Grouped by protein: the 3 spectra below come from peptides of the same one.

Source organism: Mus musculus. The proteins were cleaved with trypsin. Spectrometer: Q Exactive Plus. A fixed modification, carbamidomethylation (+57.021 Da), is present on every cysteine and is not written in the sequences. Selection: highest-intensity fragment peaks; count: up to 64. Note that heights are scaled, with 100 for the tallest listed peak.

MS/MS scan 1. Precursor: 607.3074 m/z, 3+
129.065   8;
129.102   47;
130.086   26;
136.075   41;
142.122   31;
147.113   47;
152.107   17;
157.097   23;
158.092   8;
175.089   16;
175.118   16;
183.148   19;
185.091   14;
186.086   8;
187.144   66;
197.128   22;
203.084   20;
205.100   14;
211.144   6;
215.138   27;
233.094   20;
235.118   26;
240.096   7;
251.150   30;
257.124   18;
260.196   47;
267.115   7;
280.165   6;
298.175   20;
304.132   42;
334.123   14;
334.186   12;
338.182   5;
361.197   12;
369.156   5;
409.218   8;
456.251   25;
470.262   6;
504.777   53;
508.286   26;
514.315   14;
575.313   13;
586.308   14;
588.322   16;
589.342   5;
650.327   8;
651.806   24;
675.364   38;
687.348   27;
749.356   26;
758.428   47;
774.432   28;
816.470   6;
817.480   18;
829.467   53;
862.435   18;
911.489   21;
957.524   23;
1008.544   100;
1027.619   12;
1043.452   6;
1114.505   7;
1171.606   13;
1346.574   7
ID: LTTMAMYPHVTQADLK (0.99)
Interpreted peaks:
129.065   8 = ?;
129.102   47 = y1-H2O;
130.086   26 = y1-NH3;
136.075   41 = Imm-Y;
142.122   31 = ?;
147.113   47 = y1;
152.107   17 = ?;
157.097   23 = ?;
158.092   8 = ?;
175.089   16 = internal MA-CO;
175.118   16 = ?;
183.148   19 = ?;
185.091   14 = ?;
186.086   8 = ?;
187.144   66 = a2;
197.128   22 = b2-H2O;
203.084   20 = internal MA;
205.100   14 = internal TM-CO;
211.144   6 = ?;
215.138   27 = b2;
233.094   20 = internal TM;
235.118   26 = internal PH;
240.096   7 = ?;
251.150   30 = ?;
257.124   18 = ?;
260.196   47 = y2;
267.115   7 = ?;
280.165   6 = ?;
298.175   20 = b3-H2O;
304.132   42 = internal TMA;
334.123   14 = internal MAM;
334.186   12 = internal PHV;
338.182   5 = y6++;
361.197   12 = ?;
369.156   5 = ?;
409.218   8 = ?;
456.251   25 = y8++;
470.262   6 = ?;
504.777   53 = y9++;
508.286   26 = ?;
514.315   14 = ?;
575.313   13 = ?;
586.308   14 = y10++;
588.322   16 = ?;
589.342   5 = ?;
650.327   8 = ?;
651.806   24 = ?;
675.364   38 = y6;
687.348   27 = y12++;
749.356   26 = ?;
758.428   47 = ?;
774.432   28 = y7;
816.470   6 = ?;
817.480   18 = ?;
829.467   53 = ?;
862.435   18 = ?;
911.489   21 = y8;
957.524   23 = ?;
1008.544   100 = y9;
1027.619   12 = ?;
1043.452   6 = ?;
1114.505   7 = ?;
1171.606   13 = y10;
1346.574   7 = ?

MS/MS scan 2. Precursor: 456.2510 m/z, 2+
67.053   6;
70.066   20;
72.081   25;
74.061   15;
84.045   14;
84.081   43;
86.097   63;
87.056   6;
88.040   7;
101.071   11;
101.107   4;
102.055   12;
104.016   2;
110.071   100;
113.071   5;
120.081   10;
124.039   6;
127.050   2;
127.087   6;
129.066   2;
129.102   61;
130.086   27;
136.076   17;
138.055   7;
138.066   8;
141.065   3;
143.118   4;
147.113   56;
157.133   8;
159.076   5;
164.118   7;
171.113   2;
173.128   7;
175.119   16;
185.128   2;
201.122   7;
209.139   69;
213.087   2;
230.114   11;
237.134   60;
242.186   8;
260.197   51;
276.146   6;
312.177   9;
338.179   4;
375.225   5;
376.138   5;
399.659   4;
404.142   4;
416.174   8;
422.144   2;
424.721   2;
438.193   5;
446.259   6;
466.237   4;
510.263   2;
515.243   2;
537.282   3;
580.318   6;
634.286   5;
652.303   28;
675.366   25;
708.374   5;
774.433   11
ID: HVTQADLK (0.99)
Interpreted peaks:
67.053   6 = ?;
70.066   20 = ?;
72.081   25 = Imm-V;
74.061   15 = Imm-T;
84.045   14 = Imm-Q-NH3;
84.081   43 = Imm-K-NH3;
86.097   63 = Imm-L/I;
87.056   6 = ?;
88.040   7 = Imm-D;
101.071   11 = Imm-Q;
101.107   4 = Imm-K;
102.055   12 = ?;
104.016   2 = ?;
110.071   100 = Imm-H;
113.071   5 = ?;
120.081   10 = ?;
124.039   6 = ?;
127.050   2 = ?;
127.087   6 = ?;
129.066   2 = ?;
129.102   61 = y1-H2O;
130.086   27 = y1-NH3;
136.076   17 = ?;
138.055   7 = ?;
138.066   8 = ?;
141.065   3 = ?;
143.118   4 = ?;
147.113   56 = y1;
157.133   8 = ?;
159.076   5 = ?;
164.118   7 = ?;
171.113   2 = ?;
173.128   7 = internal VT-CO;
175.119   16 = ?;
185.128   2 = ?;
201.122   7 = internal VT;
209.139   69 = a2;
213.087   2 = ?;
230.114   11 = internal TQ;
237.134   60 = b2;
242.186   8 = y2-H2O;
260.197   51 = y2;
276.146   6 = ?;
312.177   9 = ?;
338.179   4 = b3;
375.225   5 = y3;
376.138   5 = ?;
399.659   4 = ?;
404.142   4 = ?;
416.174   8 = internal TQAD;
422.144   2 = ?;
424.721   2 = ?;
438.193   5 = ?;
446.259   6 = y4;
466.237   4 = b4;
510.263   2 = ?;
515.243   2 = ?;
537.282   3 = b5;
580.318   6 = ?;
634.286   5 = b6-H2O;
652.303   28 = b6;
675.366   25 = y6;
708.374   5 = ?;
774.433   11 = y7

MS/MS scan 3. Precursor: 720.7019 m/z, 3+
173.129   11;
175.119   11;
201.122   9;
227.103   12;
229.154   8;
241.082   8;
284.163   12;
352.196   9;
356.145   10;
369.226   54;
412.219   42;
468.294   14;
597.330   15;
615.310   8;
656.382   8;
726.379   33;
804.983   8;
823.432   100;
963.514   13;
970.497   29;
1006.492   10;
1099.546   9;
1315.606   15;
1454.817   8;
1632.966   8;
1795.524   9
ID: TSLIMSLVSEEFPEEVPPR (0.99)
Interpreted peaks:
173.129   11 = internal SL-CO;
175.119   11 = y1;
201.122   9 = internal SL;
227.103   12 = internal PE;
229.154   8 = ?;
241.082   8 = ?;
284.163   12 = b3-H2O;
352.196   9 = y3-NH3;
356.145   10 = internal PEE;
369.226   54 = y3;
412.219   42 = y7++;
468.294   14 = y4;
597.330   15 = y5;
615.310   8 = b6-H2O;
656.382   8 = ?;
726.379   33 = y6;
804.983   8 = ?;
823.432   100 = y7;
963.514   13 = ?;
970.497   29 = y8;
1006.492   10 = ?;
1099.546   9 = y9;
1315.606   15 = y11;
1454.817   8 = ?;
1632.966   8 = ?;
1795.524   9 = ?

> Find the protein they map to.
Mitochondrial Rho GTPase 1 (Rhot1, Q8BG51).

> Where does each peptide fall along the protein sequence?
TSLIMSLVSEEFPEEVPPR (31-49), LTTMAMYPHVTQADLK (586-601), HVTQADLK (594-601).

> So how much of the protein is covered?
Of the 631 residues in the protein, the peptides cover 35, or 6%.